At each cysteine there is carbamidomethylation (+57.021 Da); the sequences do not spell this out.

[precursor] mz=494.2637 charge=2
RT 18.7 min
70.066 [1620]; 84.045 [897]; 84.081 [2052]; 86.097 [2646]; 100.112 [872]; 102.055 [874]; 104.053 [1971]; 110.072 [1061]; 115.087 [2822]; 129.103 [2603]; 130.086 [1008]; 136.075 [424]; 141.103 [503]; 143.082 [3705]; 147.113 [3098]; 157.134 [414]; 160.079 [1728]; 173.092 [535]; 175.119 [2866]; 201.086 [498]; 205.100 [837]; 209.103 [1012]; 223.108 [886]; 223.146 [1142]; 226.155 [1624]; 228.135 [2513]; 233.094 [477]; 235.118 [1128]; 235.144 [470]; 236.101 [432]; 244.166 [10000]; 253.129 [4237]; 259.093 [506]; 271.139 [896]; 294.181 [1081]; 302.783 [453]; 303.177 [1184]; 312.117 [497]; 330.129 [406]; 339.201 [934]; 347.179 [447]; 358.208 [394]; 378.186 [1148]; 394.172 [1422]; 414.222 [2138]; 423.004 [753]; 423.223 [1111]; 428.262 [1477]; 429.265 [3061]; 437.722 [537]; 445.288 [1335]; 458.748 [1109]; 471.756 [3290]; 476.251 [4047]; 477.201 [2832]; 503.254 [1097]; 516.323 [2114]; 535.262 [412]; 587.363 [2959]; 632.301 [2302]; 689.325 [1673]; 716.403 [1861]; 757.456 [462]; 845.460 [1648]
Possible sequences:
1) AAEEAAARAK [0.99]
Mods: none
Chemical formula: C40H70N14O15
Theoretical neutral mass: 986.5145 Da
Matched intensity: 34%
Bond coverage: 7 of 9
Protein: Stretchin-Mlck, isoform R (Strn-Mlck, A1ZA73)
Location: 293-302
Precursor neutral mass: 986.513 Da
Assigned peaks: E-H2O immonium at 84.05, K-NH3 immonium at 84.08, E immonium at 102.06, a(2) at 115.09, y(1)-H2O at 129.10, y(1)-NH3 at 130.09, b(2) at 143.08, y(1) at 147.11, y(6) 2+ at 294.18, AEE-H2O internal at 312.12, AEE internal at 330.13, y(8)-H2O 2+ at 414.22, y(8) 2+ at 423.22, y(4)-NH3 at 428.26, y(4) at 445.29, y(9) 2+ at 458.75, y(5) at 516.32, y(6) at 587.36, y(7) at 716.40, y(8) at 845.46

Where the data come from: The sample derives from Drosophila melanogaster. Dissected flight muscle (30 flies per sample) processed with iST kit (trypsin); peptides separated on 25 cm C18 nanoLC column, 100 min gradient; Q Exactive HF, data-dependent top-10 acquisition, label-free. Conditions of this sample: material: flight muscle. enzyme=trypsin. Instrument = Q Exactive HF; fragmentation = HCD.